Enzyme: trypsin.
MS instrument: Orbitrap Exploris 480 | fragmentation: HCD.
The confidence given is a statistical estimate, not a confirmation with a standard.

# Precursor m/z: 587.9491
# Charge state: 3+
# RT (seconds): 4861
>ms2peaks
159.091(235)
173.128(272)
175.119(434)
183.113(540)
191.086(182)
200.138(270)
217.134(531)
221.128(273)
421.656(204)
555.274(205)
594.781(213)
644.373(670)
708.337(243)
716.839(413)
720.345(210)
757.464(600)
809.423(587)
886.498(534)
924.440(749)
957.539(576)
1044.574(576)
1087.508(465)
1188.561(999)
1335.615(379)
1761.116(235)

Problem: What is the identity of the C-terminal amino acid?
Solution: R, that is, arginine.

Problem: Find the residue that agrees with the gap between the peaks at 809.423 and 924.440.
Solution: Subtraction gives 115.017, which matches the residue mass of aspartate (D) (115.027).

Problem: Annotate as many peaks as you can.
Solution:
173.128 → a2
175.119 → y1
183.113 → b2-H2O
594.781 → y9^2
708.337 → y11-NH3^2
716.839 → y11^2
809.423 → y6
924.440 → y7
1087.508 → y8
1188.561 → y9
1335.615 → y10

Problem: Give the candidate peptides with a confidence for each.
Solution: VTEPFTYDFEETKR
Confidence in the match: 0.99
Looks chimeric with: MSAEINEIIR [z=2] - y5 644.373, y6 757.464, y7 886.498, y8 957.539, y9 1044.574